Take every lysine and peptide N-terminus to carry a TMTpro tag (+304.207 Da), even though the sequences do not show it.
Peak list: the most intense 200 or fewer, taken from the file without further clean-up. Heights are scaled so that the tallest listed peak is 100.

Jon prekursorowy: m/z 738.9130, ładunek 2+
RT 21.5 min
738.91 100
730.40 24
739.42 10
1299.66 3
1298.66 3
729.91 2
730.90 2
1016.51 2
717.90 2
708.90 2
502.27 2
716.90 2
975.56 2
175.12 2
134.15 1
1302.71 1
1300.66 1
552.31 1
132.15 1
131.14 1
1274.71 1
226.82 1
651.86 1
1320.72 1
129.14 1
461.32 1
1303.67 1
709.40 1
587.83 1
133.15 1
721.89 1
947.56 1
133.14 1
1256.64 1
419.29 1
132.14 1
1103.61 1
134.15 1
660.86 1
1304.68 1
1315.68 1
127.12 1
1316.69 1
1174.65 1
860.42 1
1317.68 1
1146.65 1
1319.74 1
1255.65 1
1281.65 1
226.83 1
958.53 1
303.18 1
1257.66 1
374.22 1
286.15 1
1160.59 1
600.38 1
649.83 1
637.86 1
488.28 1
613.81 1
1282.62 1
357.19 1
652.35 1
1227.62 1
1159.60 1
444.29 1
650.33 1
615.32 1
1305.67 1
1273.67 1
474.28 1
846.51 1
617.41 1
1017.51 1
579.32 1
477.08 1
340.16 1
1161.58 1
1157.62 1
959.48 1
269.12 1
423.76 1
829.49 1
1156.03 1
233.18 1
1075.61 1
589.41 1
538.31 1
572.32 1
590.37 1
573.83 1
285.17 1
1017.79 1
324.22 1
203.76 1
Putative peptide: RGVTQEQAQR (confident, 99%)
Neutral mass: 1475.811 Da
Identified fragments: y1+ (175.12) | y2+ (303.18) | y3+ (374.22) | y4+ (502.27) | y7+ (860.42) | y8+ (959.48) | y9+ (1016.51) | b1+ (461.32) | b3+ (617.41) | b5+ (846.51) | b5++ (423.76) | b6+ (975.56) | b6++ (488.28) | b7+ (1103.61) | b7++ (552.31) | b8+ (1174.65) | b8++ (587.83) | b9+ (1302.71) | b9++ (651.86) | y2-H2O+ (285.17) | y2-NH3+ (286.15) | y3-NH3+ (357.19) | b3-NH3+ (600.38) | b5-NH3+ (829.49) | b6-NH3+ (958.53) | b8-NH3+ (1157.62) | b8-NH3++ (579.32) | a3+ (589.41) | a6+ (947.56) | a8+ (1146.65) | a9+ (1274.71) | p-H2O++ (729.91) | p-NH3++ (730.40) | p++ (738.91) | tag reporter (127.12) | tag reporter (129.14) | tag reporter (131.14) | tag reporter (132.14) | tag reporter (132.15) | tag reporter (133.14) | tag reporter (133.15) | tag reporter (134.15) | tag reporter (134.15) | b9++ isotope (652.35) | p-NH3++ isotope (730.90) | p++ isotope (739.42) | y9+ isotope (1017.51)

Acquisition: Protease used: trypsin. Which instrument? Orbitrap Fusion Lumos.